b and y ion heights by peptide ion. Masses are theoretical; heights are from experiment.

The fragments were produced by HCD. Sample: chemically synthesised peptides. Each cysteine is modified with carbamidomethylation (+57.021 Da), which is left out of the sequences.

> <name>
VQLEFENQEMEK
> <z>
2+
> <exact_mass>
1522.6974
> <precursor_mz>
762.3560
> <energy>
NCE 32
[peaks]
[147.113,8] y1+
[228.134,100] b2+
[276.155,6] y2+
[341.218,16] b3+
[407.196,11] y3+
[470.261,5] b4+
[536.238,15] y4+
[664.297,8] y5+
[778.340,25] y6+
[907.383,23] y7+
[1054.451,52] y8+
[1183.494,40] y9+
[1296.578,71] y10+

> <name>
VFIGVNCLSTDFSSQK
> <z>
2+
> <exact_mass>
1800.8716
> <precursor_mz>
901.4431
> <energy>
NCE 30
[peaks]
[147.113,6] y1+
[247.144,100] b2+
[275.171,12] y2+
[360.228,3] b3+
[362.203,15] y3+
[417.250,34] b4+
[449.235,25] y4+
[596.304,35] y5+
[630.361,3] b6+
[643.788,4] y11++
[711.331,23] y6+
[778.375,11] y14++
[812.378,28] y7+
[899.411,87] y8+
[1012.495,48] y9+
[1172.525,44] y10+
[1286.568,71] y11+
[1385.637,16] y12+
[1442.658,58] y13+
[1555.742,10] y14+

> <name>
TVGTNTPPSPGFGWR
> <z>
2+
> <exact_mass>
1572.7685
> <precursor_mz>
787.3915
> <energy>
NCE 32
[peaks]
[175.119,6] y1+
[201.123,10] b2+
[258.145,6] b3+
[359.193,2] b4+
[418.220,2] y3+
[473.235,2] b5+
[500.754,27] y9++
[719.362,20] y6+
[806.394,4] y7+
[903.447,24] y8+
[1000.500,100] y9+
[1101.548,13] y10+
[1215.591,10] y11+
[1373.660,8] y13+

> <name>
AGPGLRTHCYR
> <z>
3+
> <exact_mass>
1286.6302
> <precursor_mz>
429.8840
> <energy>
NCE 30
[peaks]
[129.066,8] b2+
[175.119,6] y1+
[226.119,2] b3+
[338.182,3] y2+
[446.714,4] y6++
[498.213,8] y3+
[503.256,10] y7++
[531.767,100] y8++
[580.293,55] y9++
[608.804,40] y10++
[635.272,1] y4+
[736.320,3] y5+

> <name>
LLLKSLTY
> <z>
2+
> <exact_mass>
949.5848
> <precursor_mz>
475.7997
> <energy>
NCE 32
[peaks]
[182.081,85] y1+
[227.175,64] b2+
[283.129,42] y2+
[340.259,6] b3+
[396.213,2] y3+
[468.354,4] b4+
[483.245,4] y4+
[555.386,18] b5+
[611.340,40] y5+
[668.471,13] b6+
[724.424,100] y6+
[769.518,10] b7+
[837.508,22] y7+

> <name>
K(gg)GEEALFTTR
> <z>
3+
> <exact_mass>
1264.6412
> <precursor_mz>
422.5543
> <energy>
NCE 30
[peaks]
[175.119,15] y1+
[262.645,6] y4++
[276.167,12] y2+
[300.167,4] b2+
[319.187,2] y5++
[377.214,54] y3+
[429.209,8] b3+
[524.283,100] y4+
[558.252,16] b4+
[629.289,54] b5+
[637.367,14] y5+
[742.373,17] b6+

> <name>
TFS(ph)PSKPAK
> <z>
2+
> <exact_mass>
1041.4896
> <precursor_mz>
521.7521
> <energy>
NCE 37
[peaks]
[147.113,37] y1+
[218.150,16] y2+
[249.123,35] b2+
[314.195,14] y6++
[315.203,100] y3+
[397.694,2] y7++
[416.122,9] b3+
[443.298,25] y4+
[530.330,17] y5+
[627.382,76] y6+
[794.381,10] y7+

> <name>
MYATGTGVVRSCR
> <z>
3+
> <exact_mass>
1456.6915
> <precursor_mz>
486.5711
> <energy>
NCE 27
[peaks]
[175.119,1] y1+
[295.111,8] b2+
[366.148,3] b3+
[496.259,9] y9++
[546.783,24] y10++
[582.301,100] y11++
[663.833,39] y12++